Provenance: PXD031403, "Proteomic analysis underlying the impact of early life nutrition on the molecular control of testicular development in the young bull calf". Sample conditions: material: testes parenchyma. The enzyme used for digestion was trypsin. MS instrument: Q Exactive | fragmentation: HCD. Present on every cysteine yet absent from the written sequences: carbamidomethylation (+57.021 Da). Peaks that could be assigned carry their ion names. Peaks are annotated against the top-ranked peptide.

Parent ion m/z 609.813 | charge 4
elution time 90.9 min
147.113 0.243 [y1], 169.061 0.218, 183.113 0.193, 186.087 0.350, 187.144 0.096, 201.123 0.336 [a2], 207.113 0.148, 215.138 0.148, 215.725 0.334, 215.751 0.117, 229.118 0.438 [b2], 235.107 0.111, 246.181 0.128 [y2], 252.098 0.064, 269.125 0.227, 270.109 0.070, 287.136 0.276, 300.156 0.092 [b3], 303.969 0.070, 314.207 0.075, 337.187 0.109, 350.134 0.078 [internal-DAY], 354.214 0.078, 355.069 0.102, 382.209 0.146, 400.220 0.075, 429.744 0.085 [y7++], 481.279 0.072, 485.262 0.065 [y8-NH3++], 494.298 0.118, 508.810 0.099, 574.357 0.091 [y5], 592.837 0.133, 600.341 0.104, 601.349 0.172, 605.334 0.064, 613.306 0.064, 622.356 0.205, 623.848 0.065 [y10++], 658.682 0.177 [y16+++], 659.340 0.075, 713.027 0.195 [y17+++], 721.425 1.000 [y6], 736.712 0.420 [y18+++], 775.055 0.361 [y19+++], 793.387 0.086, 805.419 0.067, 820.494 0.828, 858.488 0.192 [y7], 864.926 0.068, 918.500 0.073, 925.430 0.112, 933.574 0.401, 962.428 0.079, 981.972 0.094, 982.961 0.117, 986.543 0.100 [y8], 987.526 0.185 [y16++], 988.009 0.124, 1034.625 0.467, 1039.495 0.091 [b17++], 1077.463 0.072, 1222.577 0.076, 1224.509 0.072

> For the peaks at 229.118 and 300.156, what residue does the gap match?
The spacing of 71.038 matches alanine (A), whose residue mass is 71.037.

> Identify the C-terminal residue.
Lysine (K).

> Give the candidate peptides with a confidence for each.
LDAYAQERQDFIQHFSQIVK
Match probability: 99%
Further peaks fit a co-eluting peptide: GQTLVVQFTVK (2+), giving b2 (186.087), b3 (287.136), b4 (400.220), y4 (494.298), y5 (622.356), y7 (820.494), y8 (933.574), y9 (1034.625)